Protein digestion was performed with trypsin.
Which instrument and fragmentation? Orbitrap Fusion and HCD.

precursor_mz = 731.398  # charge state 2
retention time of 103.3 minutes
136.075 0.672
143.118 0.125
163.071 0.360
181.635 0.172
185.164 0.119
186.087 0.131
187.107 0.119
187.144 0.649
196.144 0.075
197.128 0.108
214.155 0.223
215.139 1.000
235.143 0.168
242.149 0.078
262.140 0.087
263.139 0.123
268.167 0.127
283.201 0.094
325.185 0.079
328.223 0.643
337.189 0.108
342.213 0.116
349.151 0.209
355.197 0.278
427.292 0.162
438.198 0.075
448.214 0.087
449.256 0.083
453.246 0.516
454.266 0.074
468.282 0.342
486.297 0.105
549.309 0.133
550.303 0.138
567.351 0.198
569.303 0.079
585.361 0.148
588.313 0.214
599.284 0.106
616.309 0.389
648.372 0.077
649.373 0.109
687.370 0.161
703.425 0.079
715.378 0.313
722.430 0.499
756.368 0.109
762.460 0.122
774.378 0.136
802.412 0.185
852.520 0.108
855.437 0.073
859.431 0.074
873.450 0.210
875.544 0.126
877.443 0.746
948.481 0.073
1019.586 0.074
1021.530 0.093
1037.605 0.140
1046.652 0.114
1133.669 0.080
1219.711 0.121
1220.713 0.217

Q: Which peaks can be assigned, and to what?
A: 136.075 immonium Y, 163.071 y2, 186.087 int(GQ), 187.107 int(VS), 187.144 a2, 197.128 b2-H2O, 215.139 b2, 235.143 int(YV-CO), 262.140 y3, 263.139 int(YV), 268.167 int(PGL), 325.185 int(PGLG), 328.223 b3, 349.151 int(GQY), 355.197 int(VSAP), 427.292 b4, 453.246 int(PGLGQ), 567.351 b6-H2O, 585.361 b6, 616.309 int(PGLGQY), 852.520 b9, 859.431 y9-H2O, 877.443 y9, 948.481 y10, 1019.586 b11-H2O, 1037.605 b11

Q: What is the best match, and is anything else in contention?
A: TLLVSAPGLGQYVSG
Reliability: 0.99

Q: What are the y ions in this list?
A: y2, y3, y9 and y10.

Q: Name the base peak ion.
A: The ion observed at m/z 215.139 is b2. It represents the first 2 residues (TL), charge 1+.